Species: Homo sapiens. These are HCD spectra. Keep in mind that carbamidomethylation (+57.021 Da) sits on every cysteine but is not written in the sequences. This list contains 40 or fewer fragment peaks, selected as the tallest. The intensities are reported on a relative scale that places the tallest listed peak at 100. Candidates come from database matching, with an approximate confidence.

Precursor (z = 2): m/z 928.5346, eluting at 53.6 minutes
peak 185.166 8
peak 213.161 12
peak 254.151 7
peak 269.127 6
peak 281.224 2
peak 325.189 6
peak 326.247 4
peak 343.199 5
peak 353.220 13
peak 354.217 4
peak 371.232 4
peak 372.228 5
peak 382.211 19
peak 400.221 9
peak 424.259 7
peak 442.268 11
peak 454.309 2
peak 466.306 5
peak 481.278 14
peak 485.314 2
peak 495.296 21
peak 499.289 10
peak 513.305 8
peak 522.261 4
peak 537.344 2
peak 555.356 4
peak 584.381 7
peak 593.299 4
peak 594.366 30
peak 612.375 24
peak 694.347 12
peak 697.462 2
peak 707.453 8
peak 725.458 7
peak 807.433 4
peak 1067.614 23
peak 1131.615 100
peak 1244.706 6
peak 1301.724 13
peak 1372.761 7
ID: IVISAAGIPNLITADM(+15.99)IK (confidence 99%)
Modified residues: oxidation on M16
Chemical formula: C83H146N20O25S
Mass error: +3.1 ppm
Bond coverage: 10 of 17
Protein's organism: Homo sapiens
Residues the ladder does not order: I1-V2, S4-A5, P9-L11, D15-K18
Marked peaks: 522.261: y4, 593.299: y5, 694.347: y6, 807.433: y7, 1131.615: y10, 1244.706: y11, 1301.724: y12, 1372.761: y13, 213.161: b2, 326.247: b3, 555.356: b6, 612.375: b7, 725.458: b8, 1067.614: y10-CH4SO, 466.306: b5-H2O, 537.344: b6-H2O, 594.366: b7-H2O, 707.453: b8-H2O, 185.166: a2, 584.381: a7, 697.462: a8, 325.189: internal-IPN, 343.199: internal-ISAA, 371.232: internal-VISA, 382.211: internal-GIPN, 442.268: internal-NLIT